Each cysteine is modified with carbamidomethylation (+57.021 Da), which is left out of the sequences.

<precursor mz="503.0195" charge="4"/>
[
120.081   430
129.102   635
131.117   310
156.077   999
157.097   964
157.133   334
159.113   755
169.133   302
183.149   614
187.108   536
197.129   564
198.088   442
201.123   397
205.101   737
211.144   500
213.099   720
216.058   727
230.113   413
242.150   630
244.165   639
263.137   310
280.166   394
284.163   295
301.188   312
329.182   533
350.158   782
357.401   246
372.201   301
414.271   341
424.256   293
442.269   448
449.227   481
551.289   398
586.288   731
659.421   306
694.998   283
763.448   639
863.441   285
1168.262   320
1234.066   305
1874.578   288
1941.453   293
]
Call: IASGLPLSVTQDQIHVHGH
Certainty: high
Formula: C88H141N27O27; Calculated mass: 2008.0490 Da; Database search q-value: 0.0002; Precursor neutral mass: 2008.049 Da; Cleavage: one end was not made by the enzyme
Peak assignments: y1 156.077 | y2 213.099 | y3 350.158 | y4 449.227 | y5 586.288 | b4 329.182 | b5 442.269 | b5-H2O 424.256 | a2 157.133 | a3 244.165 | a4 301.188 | a5 414.271

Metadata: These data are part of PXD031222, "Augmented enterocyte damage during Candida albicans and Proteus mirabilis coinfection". The study covers Candida albicans and Proteus mirabilis HI4320. Experimental condition: strain: HI4320; medium: KBM cell culture medium; treatment: none (unconditioned medium); time: 5 h. The proteins had been digested by trypsin. The instrument was Q Exactive HF.